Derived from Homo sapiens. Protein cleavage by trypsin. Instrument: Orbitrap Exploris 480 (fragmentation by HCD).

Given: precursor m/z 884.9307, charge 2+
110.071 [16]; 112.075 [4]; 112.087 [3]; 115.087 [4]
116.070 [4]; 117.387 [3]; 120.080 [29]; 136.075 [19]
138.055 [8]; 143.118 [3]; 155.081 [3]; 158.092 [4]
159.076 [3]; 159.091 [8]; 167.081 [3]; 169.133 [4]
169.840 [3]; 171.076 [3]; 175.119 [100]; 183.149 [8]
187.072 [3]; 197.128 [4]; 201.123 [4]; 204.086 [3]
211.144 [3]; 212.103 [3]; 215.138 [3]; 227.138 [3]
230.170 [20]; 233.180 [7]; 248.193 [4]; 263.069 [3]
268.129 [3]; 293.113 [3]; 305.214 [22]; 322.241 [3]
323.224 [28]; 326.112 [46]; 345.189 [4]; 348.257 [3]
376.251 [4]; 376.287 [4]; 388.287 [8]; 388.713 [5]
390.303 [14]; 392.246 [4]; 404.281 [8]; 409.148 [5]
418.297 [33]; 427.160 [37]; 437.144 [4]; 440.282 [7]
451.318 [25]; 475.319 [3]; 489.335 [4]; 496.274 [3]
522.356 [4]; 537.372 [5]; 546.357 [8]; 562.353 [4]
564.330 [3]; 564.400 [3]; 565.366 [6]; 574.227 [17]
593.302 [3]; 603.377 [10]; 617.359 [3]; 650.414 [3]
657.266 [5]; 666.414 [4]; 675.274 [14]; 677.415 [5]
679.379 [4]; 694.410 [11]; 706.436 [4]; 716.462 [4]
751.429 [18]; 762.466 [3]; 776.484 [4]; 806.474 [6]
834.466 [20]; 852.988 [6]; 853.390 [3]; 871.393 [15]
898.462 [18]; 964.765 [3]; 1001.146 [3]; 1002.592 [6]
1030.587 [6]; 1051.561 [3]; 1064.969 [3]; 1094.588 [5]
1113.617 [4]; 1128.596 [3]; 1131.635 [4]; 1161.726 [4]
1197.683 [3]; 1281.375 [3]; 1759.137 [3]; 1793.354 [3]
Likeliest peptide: (tmtpro)-IFEGM(ox)PVTFTC(triox)R
Confidence: 0.90
Modified residues: a TMTpro tag on the N-terminus, oxidation on M5 and trioxidation on C11
Calculated mass: 1767.8496 Da
Bonds covered: 10 of 11
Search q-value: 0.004
Source protein: Palladin (PALLD, Q8WX93)
Protein positions: 1012-1023
Protein's organism: Homo sapiens
Neutral mass: 1767.847 Da
Stretches of unproven order: P6-V7
Marked peaks: [(112.087, "immonium R-NH3"), (120.080, "immonium F"), (158.092, "y1-NH3"), (159.076, "int. EG-CO"), (169.133, "int. PV-CO"), (175.119, "y1"), (187.072, "int. EG"), (197.128, "int. PV"), (201.123, "int. VT"), (305.214, "whole tag"), (326.112, "y2"), (390.303, "a1"), (409.148, "y3-H2O"), (418.297, "b1"), (427.160, "y3"), (537.372, "a2"), (565.366, "b2"), (574.227, "y4"), (657.266, "y5-H2O"), (666.414, "a3"), (675.274, "y5"), (694.410, "b3"), (751.429, "b4"), (834.466, "b5-CH4SO"), (853.390, "y7-H2O"), (871.393, "y7"), (898.462, "b5"), (1030.587, "b7-CH4SO"), (1094.588, "b7"), (1131.635, "b8-CH4SO")]